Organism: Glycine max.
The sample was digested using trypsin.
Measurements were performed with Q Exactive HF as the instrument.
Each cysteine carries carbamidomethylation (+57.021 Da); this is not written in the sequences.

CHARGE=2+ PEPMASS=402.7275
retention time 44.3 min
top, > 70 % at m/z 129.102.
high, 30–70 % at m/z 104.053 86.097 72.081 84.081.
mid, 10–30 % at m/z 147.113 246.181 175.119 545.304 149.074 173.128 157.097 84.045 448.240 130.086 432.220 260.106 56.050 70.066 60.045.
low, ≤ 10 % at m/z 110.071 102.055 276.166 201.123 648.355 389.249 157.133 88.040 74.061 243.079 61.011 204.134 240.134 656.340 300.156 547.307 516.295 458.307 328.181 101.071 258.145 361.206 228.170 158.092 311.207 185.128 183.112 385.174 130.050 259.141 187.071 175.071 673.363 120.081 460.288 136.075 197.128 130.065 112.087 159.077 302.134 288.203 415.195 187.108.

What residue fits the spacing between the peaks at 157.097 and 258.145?
The residue matching the gap of 101.048 is threonine (T), residue mass 101.048.

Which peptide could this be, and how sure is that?
GVTVSDVK
Est. probability: 99%

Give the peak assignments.
147.113 y_1; 246.181 y_2; 361.206 y_3; 448.240 y_4; 547.307 y_5; 648.355 y_6; 157.097 b_2; 258.145 b_3; 130.086 y_1-NH3; 228.170 y_2-H2O; 240.134 b_3-H2O; 129.102 a_2; 302.134 internal VSD; 60.045 Imm-S; 72.081 Imm-V; 74.061 Imm-T; 84.081 Imm-K-NH3; 88.040 Imm-D

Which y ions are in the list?
y1, y2, y3, y4, y5 and y6.